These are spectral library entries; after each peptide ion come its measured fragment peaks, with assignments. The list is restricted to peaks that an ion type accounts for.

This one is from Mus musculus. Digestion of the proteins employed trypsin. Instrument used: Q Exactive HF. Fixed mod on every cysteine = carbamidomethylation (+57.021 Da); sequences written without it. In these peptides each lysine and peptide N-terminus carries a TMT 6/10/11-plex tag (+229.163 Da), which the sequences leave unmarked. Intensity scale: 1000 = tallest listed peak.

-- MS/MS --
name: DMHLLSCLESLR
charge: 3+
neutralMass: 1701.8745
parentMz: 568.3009
102.056 | 57 = Imm-E
104.053 | 57 = Imm-M
110.072 | 986 = Imm-H
133.043 | 75 = Imm-C(cam)
158.093 | 81 = y_1-NH3
173.129 | 70 = LS-CO internal
175.119 | 276 = y_1
201.124 | 67 = LS internal
230.170 | 388 = tag ion
243.134 | 38 = LE internal
246.127 | 70 = CL-CO internal
248.070 | 123 = SC internal
271.177 | 48 = y_2-NH3
274.122 | 48 = CL internal
307.152 | 396 = b_3²⁺
343.143 | 60 = LSC-H2O internal
345.197 | 501 = b_1
358.209 | 38 = y_3-NH3
361.155 | 76 = LSC internal
363.694 | 73 = b_4²⁺
375.235 | 138 = y_3
403.164 | 49 = CLE internal
448.243 | 258 = a_2
476.238 | 1000 = b_2
490.198 | 44 = SCLE internal
504.278 | 103 = y_4
585.303 | 300 = a_3
613.297 | 738 = b_3
617.361 | 85 = y_5
726.382 | 62 = b_4
777.393 | 101 = y_6
864.425 | 389 = y_7
977.510 | 174 = y_8
1090.596 | 38 = y_9
ID confidence: almost certain

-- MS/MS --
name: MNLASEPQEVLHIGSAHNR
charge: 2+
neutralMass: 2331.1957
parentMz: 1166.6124
110.072 | 237 = Imm-H
175.119 | 195 = y_1
226.119 | 80 = PQ internal
230.170 | 1000 = tag ion
251.150 | 57 = LH internal
252.110 | 43 = HN internal
272.136 | 45 = y_2-NH3
289.162 | 68 = y_2
333.216 | 232 = a_1
353.158 | 42 = GSAH internal
355.162 | 142 = EPQ internal
361.211 | 364 = b_1
409.194 | 67 = y_3-NH3
426.220 | 78 = y_3
447.259 | 158 = a_2
454.231 | 83 = PQEV internal
475.254 | 727 = b_2
497.259 | 63 = y_4
560.344 | 397 = a_3
567.314 | 52 = PQEVL internal
584.290 | 55 = y_5
588.338 | 454 = b_3
624.285 | 96 = y_6-NH3
631.380 | 86 = a_4
641.312 | 271 = y_6
659.376 | 421 = b_4
704.373 | 87 = PQEVLH internal
718.414 | 81 = a_5
728.397 | 80 = b_5-H2O
737.373 | 47 = y_7-NH3
746.408 | 297 = b_5
754.397 | 157 = y_7
847.456 | 187 = a_6
857.439 | 109 = b_6-H2O
874.428 | 81 = y_8-NH3
875.451 | 457 = b_6
891.456 | 184 = y_8
1004.540 | 126 = y_9
1103.609 | 110 = y_10
1229.602 | 73 = b_9
1230.608 | 93 = b_9+i
1232.652 | 50 = y_11
1328.677 | 55 = b_10
1440.742 | 83 = y_13-NH3
1441.751 | 90 = b_11
1457.764 | 316 = y_13
1458.765 | 355 = y_13+i
1673.833 | 66 = y_15
1674.840 | 94 = y_15+i
1744.863 | 55 = y_16
ID confidence: almost certain